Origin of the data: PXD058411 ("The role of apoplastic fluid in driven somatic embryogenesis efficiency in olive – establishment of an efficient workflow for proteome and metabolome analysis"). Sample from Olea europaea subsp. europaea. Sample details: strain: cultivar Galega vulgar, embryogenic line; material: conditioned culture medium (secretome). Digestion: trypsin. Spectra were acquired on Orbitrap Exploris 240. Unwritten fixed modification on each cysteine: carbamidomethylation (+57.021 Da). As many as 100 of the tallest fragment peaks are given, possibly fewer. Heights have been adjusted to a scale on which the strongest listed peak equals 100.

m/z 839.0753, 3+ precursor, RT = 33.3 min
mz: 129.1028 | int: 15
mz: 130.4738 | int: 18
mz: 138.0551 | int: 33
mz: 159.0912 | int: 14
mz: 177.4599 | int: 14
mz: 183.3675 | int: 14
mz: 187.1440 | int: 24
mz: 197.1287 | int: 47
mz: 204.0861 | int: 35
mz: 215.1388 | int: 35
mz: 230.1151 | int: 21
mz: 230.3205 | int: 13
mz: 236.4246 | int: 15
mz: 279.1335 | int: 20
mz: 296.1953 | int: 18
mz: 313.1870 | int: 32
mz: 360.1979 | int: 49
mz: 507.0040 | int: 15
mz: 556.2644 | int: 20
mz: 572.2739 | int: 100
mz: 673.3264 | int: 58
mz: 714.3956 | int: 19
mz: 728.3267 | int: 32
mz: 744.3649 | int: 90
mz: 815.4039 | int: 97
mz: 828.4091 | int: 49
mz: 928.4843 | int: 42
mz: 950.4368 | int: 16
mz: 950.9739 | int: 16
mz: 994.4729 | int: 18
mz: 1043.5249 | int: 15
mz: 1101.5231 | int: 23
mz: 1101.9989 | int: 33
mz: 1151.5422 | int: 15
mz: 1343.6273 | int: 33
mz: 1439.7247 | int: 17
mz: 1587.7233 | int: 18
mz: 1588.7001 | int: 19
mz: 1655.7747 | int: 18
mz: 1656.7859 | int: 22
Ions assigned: 360.20 is y3 | 572.27 is y5 | 673.33 is y6 | 744.36 is y7 | 815.40 is y8 | 928.48 is y9 | 1043.52 is y10 | 1343.63 is y14 | 1655.77 is y17 | 828.41 is y17^2 | 1101.52 is y22^2 | 215.14 is b2 | 1587.72 is b16 | 197.13 is b2-H2O | 296.20 is b3-H2O | 728.33 is b15-NH3^2 | 187.14 is a2 | 313.19 is internal PSK | 159.09 is W immonium | 1656.79 is y17 iso1
Putative peptide: ITVSESGWPSKGDAGDIAATPDNAR - 90%
Modifications: none | Calculated monoisotopic mass: 2514.1987 Da | Share of listed intensity explained: 68% | Bond coverage: 11 of 24 | Protein match: glucan endo-1,3-beta-D-glucosidase (OLEA9_A056682, A0A8S0V5F8) | Protein's organism: Olea europaea | Precursor neutral mass: 2514.204 Da | Stretches of unproven order: I1-T2, S4-W8, P9-K11, G12-G15, P21-D22, N23-R25